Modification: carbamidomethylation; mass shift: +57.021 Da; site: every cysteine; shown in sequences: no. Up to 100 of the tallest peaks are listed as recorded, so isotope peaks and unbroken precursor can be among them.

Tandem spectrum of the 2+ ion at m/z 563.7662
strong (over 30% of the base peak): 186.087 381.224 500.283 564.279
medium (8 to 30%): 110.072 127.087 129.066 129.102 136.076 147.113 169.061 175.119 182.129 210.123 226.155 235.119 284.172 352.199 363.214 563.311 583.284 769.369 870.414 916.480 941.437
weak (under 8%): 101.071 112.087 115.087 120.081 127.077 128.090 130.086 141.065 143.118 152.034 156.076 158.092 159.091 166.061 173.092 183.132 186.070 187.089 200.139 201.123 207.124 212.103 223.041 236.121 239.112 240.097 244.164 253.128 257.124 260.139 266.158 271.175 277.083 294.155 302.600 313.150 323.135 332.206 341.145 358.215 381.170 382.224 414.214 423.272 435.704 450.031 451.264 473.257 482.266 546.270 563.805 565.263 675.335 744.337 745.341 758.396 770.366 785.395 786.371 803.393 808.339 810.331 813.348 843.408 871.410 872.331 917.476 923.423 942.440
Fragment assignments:
ion	m/z
Imm-Q	101.071
Imm-H	110.072
y1-18	129.102
y1-17	130.086
y1	147.113
a2	158.092
Imm-W	159.091
b2-17	169.061
b2	186.087
b2 isotope	187.089
b3-18	239.112
b3-17	240.097
b3	257.124
y2	284.172
b4-17	341.145
y3-18	363.214
y3	381.224
y3 isotope	382.224
y7^2	435.704
y5	583.284
y6	769.369
y6 isotope	770.366
y7	870.414
y7 isotope	871.410
y8-18	923.423
y8	941.437
y8 isotope	942.440
Peptide: GQATWSDPHK
Estimated confidence: secure, 99%
Chemical formula: C49H71N15O16; Theoretical neutral mass: 1125.5203 Da; Precursor mass error: -2.2 ppm; Species: Homo sapiens; Neutral mass: 1125.518 Da; Order not shown by the fragments: G1-Q2, S6-D7

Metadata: Organism of origin: Homo sapiens. The peptide ions were fragmented by HCD.